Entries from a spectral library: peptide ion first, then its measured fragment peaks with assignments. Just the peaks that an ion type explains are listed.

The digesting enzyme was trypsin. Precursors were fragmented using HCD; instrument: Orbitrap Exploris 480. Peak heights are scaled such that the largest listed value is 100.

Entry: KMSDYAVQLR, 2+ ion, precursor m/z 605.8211
[101.108, 6] "a1"
[104.053, 4] "immonium M"
[136.077, 2] "immonium Y"
[158.093, 1] "y1-NH3"
[171.114, 1] "internal-AV"
[175.120, 8] "y1"
[242.134, 2] "b2-H2O"
[243.117, 3] "b2-NH3"
[260.144, 8] "b2"
[271.179, 2] "y2-NH3"
[288.205, 6] "y2"
[330.150, 1] "b3-NH3"
[334.110, 2] "internal-MSD"
[347.179, 2] "b3"
[399.238, 3] "y3-NH3"
[416.264, 5] "y3"
[437.171, 2] "internal-SDYA"
[444.198, 1] "b4-H2O"
[445.181, 2] "b4-NH3"
[462.204, 7] "b4"
[515.331, 8] "y4"
[586.371, 16] "y5"
[596.812, 7] "precursor-H2O++"
[597.308, 16] "precursor-NH3++"
[625.268, 1] "b5"
[696.306, 2] "b6"
[749.434, 35] "y6"
[795.381, 2] "b7"
[847.436, 1] "y7-NH3"
[864.464, 15] "y7"
[933.483, 4] "y8-H2O"
[951.495, 100] "y8"
[1082.537, 66] "y9"
Confidence: 99%

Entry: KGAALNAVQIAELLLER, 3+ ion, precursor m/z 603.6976
[101.072, 24] "immonium Q"
[175.120, 9] "y1"
[304.165, 9] "y2"
[313.686, 11] "b7++"
[363.223, 15] "b8++"
[417.250, 27] "y3"
[427.252, 17] "b9++"
[530.335, 42] "y4"
[533.818, 10] "y9-H2O++"
[555.328, 22] "b6"
[626.366, 100] "b7"
[643.419, 32] "y5"
[725.439, 47] "b8"
[772.462, 64] "y6"
[843.499, 82] "y7"
[853.487, 62] "b9"
[956.585, 44] "y8"
[966.572, 14] "b10"
[1084.645, 30] "y9"
Confidence: 99%

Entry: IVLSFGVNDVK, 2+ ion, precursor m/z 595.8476
[120.082, 12] "immonium F"
[129.103, 32] "y1-H2O"
[147.114, 8] "y1"
[185.166, 100] "a2"
[201.125, 13] "internal-LS"
[213.161, 72] "b2"
[246.183, 14] "y2"
[326.245, 6] "b3"
[361.211, 9] "y3"
[386.168, 7] "internal-GVND"
[475.257, 13] "y4"
[574.329, 15] "y5"
[631.346, 38] "y6"
[778.423, 28] "y7"
[865.448, 70] "y8"
[960.522, 7] "y9-H2O"
[978.533, 86] "y9"
[1077.601, 14] "y10"
Confidence: 99%

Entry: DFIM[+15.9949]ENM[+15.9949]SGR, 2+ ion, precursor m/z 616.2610
[120.081, 17] "immonium F"
[175.121, 34] "y1"
[235.109, 100] "a2"
[263.104, 76] "b2"
[376.187, 13] "b3"
[485.212, 37] "y8++"
[516.258, 16] "y5-CH4SO"
[580.258, 31] "y5"
[584.261, 15] "precursor-CH4SO++"
[709.301, 53] "y6"
[792.335, 60] "y7-CH4SO"
[856.339, 72] "y7"
[905.422, 24] "y8-CH4SO"
Confidence: 99%

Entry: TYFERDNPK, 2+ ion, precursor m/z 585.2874
[120.082, 10] "immonium F"
[129.103, 38] "y1-H2O"
[136.077, 9] "immonium Y"
[147.115, 8] "y1"
[226.157, 7] "y2-H2O"
[237.124, 100] "y4++"
[244.166, 29] "y2"
[265.120, 27] "b2"
[453.235, 17] "y7++"
[534.767, 18] "y8++"
[629.338, 8] "y5"
[741.367, 9] "y6-NH3"
[758.382, 17] "y6"
[812.361, 26] "b6"
[888.433, 25] "y7-NH3"
[905.449, 77] "y7"
[926.402, 62] "b7"
Confidence: 99%